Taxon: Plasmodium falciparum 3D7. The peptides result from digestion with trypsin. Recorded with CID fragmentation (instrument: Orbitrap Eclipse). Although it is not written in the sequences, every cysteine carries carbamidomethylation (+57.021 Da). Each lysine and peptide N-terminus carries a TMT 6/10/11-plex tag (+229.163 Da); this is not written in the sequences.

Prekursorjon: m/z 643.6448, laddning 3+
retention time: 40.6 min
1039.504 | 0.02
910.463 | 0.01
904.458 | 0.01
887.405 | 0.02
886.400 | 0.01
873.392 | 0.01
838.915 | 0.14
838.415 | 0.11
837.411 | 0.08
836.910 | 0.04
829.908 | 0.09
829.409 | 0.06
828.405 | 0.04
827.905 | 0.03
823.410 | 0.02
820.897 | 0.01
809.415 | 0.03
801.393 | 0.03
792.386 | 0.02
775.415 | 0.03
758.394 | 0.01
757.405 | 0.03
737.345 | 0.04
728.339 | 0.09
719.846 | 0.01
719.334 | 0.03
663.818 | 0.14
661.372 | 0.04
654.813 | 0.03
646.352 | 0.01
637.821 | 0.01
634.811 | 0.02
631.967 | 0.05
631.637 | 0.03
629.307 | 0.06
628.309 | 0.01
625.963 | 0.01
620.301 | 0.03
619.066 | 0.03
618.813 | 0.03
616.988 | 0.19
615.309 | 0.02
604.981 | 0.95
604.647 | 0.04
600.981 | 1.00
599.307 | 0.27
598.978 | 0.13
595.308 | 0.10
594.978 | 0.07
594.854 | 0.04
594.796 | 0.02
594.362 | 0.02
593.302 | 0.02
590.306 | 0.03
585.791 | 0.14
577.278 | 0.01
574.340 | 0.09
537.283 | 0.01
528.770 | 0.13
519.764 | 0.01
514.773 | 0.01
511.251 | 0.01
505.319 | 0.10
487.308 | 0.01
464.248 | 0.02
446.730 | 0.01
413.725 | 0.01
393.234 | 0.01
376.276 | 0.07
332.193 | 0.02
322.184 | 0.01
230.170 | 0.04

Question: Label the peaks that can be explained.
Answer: 376.276 y1 +K; 505.319 y2 +E; 873.392 y5 +NSS[+79.9663]; 393.234 b1 +Y; 332.193 b3²⁺ +NR; 413.725 b4²⁺ +Y; 464.248 b5²⁺ +T; 528.770 b6²⁺ +E; 585.791 b7²⁺ +N; 629.307 b8²⁺ +S; 487.308 y2-H2O; 574.340 y3-H3PO4; 661.372 y4-H3PO4; 775.415 y5-H3PO4; 904.458 y6-H3PO4; 646.352 b3-NH3; 809.415 b4-NH3; 910.463 b5-NH3; 1039.504 b6-NH3; 519.764 b6-H2O²⁺; 577.278 b7-NH3²⁺; 620.301 b8-H2O²⁺; 663.818 b9-H3PO4²⁺; 728.339 b10-H3PO4²⁺; 230.170 whole tag

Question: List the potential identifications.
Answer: YNRYTENSS[+79.9663]EK
Conf.: probable
Alternatives: YNRYTENS[+79.9663]SEK, unlikely
Localization is not certain.

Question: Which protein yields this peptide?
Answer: Btz domain-containing protein (PF3D7_1415400, Q8ILU2), residues 965 to 975.

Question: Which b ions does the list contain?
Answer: b1, b3, b4, b5, b6, b7 and b8.

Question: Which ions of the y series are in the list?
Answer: y1, y2 and y5.

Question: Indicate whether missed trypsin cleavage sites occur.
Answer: Cleavage did not occur after R3; the total is 1.